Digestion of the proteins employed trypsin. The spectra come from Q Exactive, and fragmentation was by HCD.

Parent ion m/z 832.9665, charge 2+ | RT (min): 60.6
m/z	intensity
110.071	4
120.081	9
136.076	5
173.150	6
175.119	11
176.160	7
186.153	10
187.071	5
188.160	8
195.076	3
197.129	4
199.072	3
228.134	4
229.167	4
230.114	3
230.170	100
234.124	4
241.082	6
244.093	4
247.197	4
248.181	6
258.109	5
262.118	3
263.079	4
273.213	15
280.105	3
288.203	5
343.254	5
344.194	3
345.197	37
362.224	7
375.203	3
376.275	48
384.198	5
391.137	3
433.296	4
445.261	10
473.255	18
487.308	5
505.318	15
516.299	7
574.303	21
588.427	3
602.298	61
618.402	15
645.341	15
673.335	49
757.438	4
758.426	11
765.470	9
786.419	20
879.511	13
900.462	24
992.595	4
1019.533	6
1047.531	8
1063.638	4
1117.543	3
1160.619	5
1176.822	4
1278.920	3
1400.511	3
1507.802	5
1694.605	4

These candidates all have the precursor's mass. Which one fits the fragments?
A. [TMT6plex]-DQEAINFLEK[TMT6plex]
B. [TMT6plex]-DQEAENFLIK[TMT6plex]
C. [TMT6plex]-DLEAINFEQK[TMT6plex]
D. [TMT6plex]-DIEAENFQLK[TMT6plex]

A = [TMT6plex]-DQEAINFLEK[TMT6plex]. Matching b and y ions: 15 for A, 7 for B, 2 for C and 2 for D.

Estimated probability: 99%
Marked peaks:
tag ion	230.170
b3	602.298
b4	673.335
y1	376.275
b1	345.197
b6	900.462
a3	574.303
b5	786.419
b2	473.255
y2	505.318
y3	618.402
a4	645.341
y5	879.511
a5	758.426
a2	445.261
imm F	120.081
y4	765.470
b7	1047.531
a7	1019.533
b8	1160.619
internal-QE	258.109
y2-H2O	487.308
y7	1063.638
internal-IN	228.134
internal-NF-CO	234.124
y6	992.595
internal-INF	375.203
internal-NF	262.118
internal-QE-CO	230.114